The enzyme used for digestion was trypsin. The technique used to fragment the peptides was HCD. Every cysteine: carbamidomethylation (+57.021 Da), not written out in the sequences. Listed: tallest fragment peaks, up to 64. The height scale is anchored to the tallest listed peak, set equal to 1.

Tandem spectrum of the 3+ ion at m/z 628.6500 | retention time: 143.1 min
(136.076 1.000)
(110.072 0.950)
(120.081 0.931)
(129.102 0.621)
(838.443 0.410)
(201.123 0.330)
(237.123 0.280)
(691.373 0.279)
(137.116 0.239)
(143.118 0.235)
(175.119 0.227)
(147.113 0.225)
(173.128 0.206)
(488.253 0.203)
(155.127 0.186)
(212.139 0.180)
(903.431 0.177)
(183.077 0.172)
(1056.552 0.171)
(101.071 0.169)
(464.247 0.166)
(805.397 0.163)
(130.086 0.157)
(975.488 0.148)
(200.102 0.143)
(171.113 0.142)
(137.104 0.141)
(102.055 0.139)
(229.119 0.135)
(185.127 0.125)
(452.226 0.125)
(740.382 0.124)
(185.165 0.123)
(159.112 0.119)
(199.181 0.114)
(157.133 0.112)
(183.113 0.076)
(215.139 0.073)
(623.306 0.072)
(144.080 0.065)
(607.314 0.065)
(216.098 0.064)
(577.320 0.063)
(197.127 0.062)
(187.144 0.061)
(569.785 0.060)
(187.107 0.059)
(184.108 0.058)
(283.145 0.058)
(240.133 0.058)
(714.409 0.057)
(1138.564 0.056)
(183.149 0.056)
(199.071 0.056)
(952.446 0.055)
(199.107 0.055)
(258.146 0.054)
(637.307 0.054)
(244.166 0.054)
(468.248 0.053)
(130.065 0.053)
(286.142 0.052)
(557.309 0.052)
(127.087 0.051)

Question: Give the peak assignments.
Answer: 175.119 y1 +R, 464.247 y4 +TTS, 691.373 y6 +NL, 838.443 y7 +F, 488.253 y8++ +H, 1138.564 y9 +Y, 569.785 y9++, 740.382 y12++ +DIL, 212.139 b2-CH4SO, 607.314 precursor-CH4SO+++, 187.144 internal LT-CO, 197.127 internal LT-H2O, 201.123 internal DI-CO, 215.139 internal LT, 229.119 internal DI, 240.133 internal KE-H2O, 258.146 internal KE, 102.055 E immonium, 110.072 H immonium, 120.081 F immonium, 136.076 Y immonium

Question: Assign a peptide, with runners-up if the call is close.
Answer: M[Oxidation]KEDILYHFNLTTSR (confidence 99%)

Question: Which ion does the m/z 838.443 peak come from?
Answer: At m/z 838.443 the ion is y7, which denotes the last 7 residues (FNLTTSR), charge 1+.

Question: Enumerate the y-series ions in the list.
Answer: y1, y4, y6, y7, y8, y9 and y12.